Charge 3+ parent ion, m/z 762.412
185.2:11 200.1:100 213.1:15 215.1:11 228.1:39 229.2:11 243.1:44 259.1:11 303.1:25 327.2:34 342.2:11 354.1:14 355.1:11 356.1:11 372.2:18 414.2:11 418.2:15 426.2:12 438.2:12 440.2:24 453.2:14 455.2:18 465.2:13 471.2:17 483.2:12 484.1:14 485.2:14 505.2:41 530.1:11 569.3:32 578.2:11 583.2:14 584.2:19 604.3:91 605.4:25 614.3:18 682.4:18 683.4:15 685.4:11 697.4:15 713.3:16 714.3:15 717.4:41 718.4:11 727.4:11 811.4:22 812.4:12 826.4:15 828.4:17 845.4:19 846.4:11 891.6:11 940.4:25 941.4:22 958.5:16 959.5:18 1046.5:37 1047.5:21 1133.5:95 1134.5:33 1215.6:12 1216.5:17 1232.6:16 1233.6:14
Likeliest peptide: NIVLELEELVSSNQIVSDGVK (prob. 99%)
PTMs: none | Calculated mass: 2284.2162 Da | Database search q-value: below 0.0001 | Neutral mass: 2284.214 Da
Peak annotations:
* 200.1 = a(2)
* 228.1 = b(2) or y(2)-H2O
* 303.1 = y(3)
* 327.2 = b(3)
* 418.2 = y(4)
* 440.2 = b(4)
* 505.2 = y(5)
* 569.3 = b(5)
* 604.3 = y(6)
* 605.4 = y(6) isotope
* 682.4 = b(6)
* 717.4 = y(7)
* 718.4 = y(7) isotope
* 811.4 = b(7)
* 812.4 = b(7) isotope
* 828.4 = y(8)-NH3
* 845.4 = y(8)
* 846.4 = y(8) isotope
* 940.4 = b(8)
* 959.5 = y(9)
* 1046.5 = y(10)
* 1047.5 = y(10) isotope
* 1133.5 = y(11)
* 1134.5 = y(11) isotope
* 1232.6 = y(12)
* 1233.6 = y(12) isotope

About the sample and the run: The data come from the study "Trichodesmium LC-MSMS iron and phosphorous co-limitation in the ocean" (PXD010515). Sample from Trichodesmium erythraeum IMS101. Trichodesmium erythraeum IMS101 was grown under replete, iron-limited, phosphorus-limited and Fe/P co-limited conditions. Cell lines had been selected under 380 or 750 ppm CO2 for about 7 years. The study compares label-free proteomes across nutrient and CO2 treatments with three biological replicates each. Sample details: strain: IMS101. Protein cleavage by trypsin. Note that the instrument was Orbitrap Fusion. Fragment tolerance: 0.5 m/z.